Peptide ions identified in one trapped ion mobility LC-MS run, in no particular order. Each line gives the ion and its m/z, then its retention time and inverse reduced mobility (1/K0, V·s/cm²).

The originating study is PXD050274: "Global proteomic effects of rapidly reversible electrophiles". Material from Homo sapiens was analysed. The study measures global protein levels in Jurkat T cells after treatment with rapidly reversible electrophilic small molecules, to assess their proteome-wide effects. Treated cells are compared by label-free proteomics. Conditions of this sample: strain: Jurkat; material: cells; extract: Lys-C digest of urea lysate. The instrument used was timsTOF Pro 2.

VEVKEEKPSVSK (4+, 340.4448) RT 14.8 min; 1/K0 = 0.711
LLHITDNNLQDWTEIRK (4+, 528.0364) RT 34.4 min; 1/K0 = 0.804
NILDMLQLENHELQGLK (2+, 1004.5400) RT 45.9 min; 1/K0 = 1.233
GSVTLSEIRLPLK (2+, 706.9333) RT 35.8 min; 1/K0 = 1.055
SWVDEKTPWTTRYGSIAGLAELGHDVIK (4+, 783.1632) RT 42.0 min; 1/K0 = 1.018
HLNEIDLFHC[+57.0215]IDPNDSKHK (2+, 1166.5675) RT 30.0 min; 1/K0 = 1.263
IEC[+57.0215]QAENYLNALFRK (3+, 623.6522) RT 39.9 min; 1/K0 = 0.875
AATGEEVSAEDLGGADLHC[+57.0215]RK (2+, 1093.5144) RT 23.5 min; 1/K0 = 1.229
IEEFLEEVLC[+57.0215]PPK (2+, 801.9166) RT 44.8 min; 1/K0 = 1.091
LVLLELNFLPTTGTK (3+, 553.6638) RT 49.3 min; 1/K0 = 0.833
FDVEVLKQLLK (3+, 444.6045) RT 43.7 min; 1/K0 = 0.787
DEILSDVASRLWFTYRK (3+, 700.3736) RT 44.9 min; 1/K0 = 0.937
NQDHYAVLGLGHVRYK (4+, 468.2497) RT 25.5 min; 1/K0 = 0.761
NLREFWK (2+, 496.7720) RT 27.7 min; 1/K0 = 0.830
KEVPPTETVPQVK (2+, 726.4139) RT 21.3 min; 1/K0 = 0.986
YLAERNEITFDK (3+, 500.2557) RT 25.8 min; 1/K0 = 0.752
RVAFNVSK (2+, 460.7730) RT 18.9 min; 1/K0 = 0.813
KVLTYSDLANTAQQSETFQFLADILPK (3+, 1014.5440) RT 52.2 min; 1/K0 = 1.222
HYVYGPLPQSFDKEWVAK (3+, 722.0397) RT 33.5 min; 1/K0 = 0.984
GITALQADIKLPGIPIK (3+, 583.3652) RT 41.4 min; 1/K0 = 0.799
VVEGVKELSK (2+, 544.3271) RT 19.1 min; 1/K0 = 0.899
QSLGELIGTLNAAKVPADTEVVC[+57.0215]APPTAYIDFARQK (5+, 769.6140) RT 44.8 min; 1/K0 = 1.014